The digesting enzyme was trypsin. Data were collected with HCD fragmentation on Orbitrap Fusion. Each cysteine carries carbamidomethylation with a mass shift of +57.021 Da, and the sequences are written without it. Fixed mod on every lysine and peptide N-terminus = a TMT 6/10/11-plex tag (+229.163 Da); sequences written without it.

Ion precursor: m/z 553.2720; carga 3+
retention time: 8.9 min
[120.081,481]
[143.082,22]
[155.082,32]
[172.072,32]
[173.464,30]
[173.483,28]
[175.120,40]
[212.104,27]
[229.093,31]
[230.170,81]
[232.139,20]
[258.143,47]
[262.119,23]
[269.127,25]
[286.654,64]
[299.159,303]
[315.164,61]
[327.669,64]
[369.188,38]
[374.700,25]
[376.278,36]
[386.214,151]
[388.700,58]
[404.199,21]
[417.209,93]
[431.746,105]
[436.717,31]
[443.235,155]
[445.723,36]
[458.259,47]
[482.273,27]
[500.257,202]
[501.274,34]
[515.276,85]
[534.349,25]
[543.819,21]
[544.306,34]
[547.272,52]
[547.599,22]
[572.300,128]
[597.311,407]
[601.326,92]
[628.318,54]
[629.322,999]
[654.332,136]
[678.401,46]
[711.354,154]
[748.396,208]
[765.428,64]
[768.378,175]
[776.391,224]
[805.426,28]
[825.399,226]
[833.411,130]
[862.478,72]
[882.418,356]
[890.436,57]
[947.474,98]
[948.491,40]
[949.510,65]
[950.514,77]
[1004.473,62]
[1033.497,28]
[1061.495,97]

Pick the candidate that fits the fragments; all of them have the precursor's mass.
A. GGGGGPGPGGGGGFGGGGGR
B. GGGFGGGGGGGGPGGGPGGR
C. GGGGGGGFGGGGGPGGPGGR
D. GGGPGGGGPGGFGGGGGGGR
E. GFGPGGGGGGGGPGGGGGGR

Candidate C. Matches among the b and y ions: 4 for A, 15 for B, 22 for C, 2 for D and 2 for E.

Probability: 99%
Annotated peaks:
b7: 629.322
imm(F): 120.081
y7: 597.311
y12: 882.418
y7++: 299.159
y11: 825.399
b8: 776.391
a8: 748.396
y6: 500.257
y10: 768.378
y5: 443.235
y9: 711.354
y4: 386.214
y8: 654.332
b9: 833.411
b6: 572.300
b13: 1061.495
a7: 601.326
b5: 515.276
tag ion: 230.170
y8++: 327.669
b12: 1004.473
b10: 890.436
precursor-H2O+++: 547.272
b4: 458.259
y1: 175.120
y4-NH3: 369.188
a6: 544.306
int. GGG: 172.072
int. GP: 155.082
int. GGGG: 229.093
a13: 1033.497
int. GGP: 212.104
int. GGGP: 269.127
int. GGF: 262.119
precursor-NH3+++: 547.599
y2: 232.139